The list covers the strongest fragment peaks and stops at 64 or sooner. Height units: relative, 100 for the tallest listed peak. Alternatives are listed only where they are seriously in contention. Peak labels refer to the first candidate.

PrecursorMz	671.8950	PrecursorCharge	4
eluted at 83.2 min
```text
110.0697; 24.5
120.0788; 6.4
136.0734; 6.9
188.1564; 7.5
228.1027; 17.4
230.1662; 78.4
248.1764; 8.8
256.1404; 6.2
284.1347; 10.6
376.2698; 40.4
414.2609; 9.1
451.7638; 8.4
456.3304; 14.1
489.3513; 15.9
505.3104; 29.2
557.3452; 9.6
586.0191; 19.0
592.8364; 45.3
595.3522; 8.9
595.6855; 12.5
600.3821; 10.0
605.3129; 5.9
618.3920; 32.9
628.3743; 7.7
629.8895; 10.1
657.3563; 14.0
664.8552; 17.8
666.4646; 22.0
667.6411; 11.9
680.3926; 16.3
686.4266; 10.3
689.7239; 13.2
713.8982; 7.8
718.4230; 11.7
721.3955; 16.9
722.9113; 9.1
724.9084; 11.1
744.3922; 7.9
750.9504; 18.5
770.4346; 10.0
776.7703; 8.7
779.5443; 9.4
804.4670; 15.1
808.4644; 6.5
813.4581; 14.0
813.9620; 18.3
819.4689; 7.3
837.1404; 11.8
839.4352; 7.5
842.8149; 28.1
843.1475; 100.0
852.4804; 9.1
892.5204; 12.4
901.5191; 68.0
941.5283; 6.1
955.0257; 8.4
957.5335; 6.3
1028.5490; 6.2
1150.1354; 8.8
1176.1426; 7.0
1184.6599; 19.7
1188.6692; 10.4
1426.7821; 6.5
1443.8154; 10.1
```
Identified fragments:
376.2698: y1
505.3104: y2
618.3920: y3
804.4670: y4
901.5191: y5
629.8895: y6++
686.4266: y7++
750.9504: y8++
808.4644: y9++
414.2609: b5++
1184.6599: b8
592.8364: b8++
657.3563: b9++
1426.7821: b10
713.8982: b10++
892.5204: b11++
595.3522: b11+++
689.7239: b13+++
770.4346: b15+++
600.3821: y3-H2O
667.6411: precursor-NH3++++
230.1662: whole tag
595.6855: b11+++ isotope
Hits:
- [Acetyl]-ALSK[TMT6plex]RELDELK[TMT6plex]PWIEK[TMT6plex] (prob. 99%)
Mods: acetylation on the N-terminus, a TMT 6/10/11-plex tag on K4, a TMT 6/10/11-plex tag on K11 and a TMT 6/10/11-plex tag on K16; Chemical formula: C115[13C]12H209N26[15N]3O33; Mass error: -13.9 ppm; Cleavages seen: 10 of 15; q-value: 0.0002; Protein match: U4/U6 small nuclear ribonucleoprotein Prp3 (Prpf3, Q922U1); Position in protein: 2-17; Residues the ladder does not order: A1-R5, E6-L7

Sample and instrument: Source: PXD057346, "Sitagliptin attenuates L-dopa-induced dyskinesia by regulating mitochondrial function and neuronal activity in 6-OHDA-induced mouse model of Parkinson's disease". The biological source of the sample is Mus musculus. Sample conditions: run type: fraction series; material: striatum; mixed conditions: vehicle + L-dopa and sitagliptin + L-dopa; fraction: fraction 11. Enzyme used for proteolysis: trypsin. Fragment spectra were generated by HCD and measured on Orbitrap Exploris 240.